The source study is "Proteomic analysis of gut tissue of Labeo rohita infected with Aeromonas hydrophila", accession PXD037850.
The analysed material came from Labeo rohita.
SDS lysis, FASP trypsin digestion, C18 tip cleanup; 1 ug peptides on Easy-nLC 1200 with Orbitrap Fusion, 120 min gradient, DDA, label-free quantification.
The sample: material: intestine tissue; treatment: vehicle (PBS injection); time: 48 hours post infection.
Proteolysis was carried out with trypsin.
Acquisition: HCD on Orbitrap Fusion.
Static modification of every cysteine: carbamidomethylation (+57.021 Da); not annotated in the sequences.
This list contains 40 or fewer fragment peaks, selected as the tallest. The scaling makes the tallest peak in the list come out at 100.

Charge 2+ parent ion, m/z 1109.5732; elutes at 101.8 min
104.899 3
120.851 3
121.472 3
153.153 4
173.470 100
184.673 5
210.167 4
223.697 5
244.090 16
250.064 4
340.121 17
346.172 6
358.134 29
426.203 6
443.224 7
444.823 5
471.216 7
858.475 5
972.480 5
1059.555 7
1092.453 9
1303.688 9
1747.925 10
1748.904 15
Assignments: 858.48: y7, 1059.56: y9 +SN, 1303.69: y11 +MI, 1747.93: y15, 244.09: b2 +EN, 358.13: b3 +N, 471.22: b4 +I, 340.12: b3-H2O, 443.22: a4, 346.17: internal-PFT
Shortlist:
* ENNIPFTVMISNVQELLEK | probable
Modifications: none | Elemental formula: C98H160N24O32S | Precursor mass error: -1.5 ppm | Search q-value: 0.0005 | Protein: Carboxypeptidase A2 (H4Q32_018520, A0ABQ8LDF9) | Residues: 881-899 | Organism: Labeo rohita | Observed mass: 2217.132 Da